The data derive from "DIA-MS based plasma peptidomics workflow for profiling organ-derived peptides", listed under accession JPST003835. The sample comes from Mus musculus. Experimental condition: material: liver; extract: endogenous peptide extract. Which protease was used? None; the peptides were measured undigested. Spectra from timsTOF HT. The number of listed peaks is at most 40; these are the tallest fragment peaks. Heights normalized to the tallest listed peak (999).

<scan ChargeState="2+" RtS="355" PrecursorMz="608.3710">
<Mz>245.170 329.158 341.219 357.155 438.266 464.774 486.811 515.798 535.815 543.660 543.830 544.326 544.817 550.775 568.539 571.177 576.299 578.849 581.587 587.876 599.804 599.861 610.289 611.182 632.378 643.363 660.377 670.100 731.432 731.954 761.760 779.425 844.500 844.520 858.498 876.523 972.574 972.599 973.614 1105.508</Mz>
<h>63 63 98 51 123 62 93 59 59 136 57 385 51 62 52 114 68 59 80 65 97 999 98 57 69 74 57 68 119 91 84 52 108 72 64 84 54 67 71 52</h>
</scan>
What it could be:
- SRKLAYRPPK | 99%
Modified residues: none
Explained intensity: 44%
Source protein: Cytochrome c1, heme protein, mitochondrial (Cyc1, Q9D0M3)
Protein's organism: Mus musculus
Measured neutral mass: 1214.727 Da
Stretches of unproven order: S1-R2, Y6-R7, P9-K10
Ion assignments: 599.861: parent-NH3++; 438.266: b7++; 731.432: y6; 844.500: y7; 341.219: y3; 486.811: y8++; 643.363: y5-NH3; 972.599: y8; 858.498: b7-NH3; 660.377: y5; 972.574: b8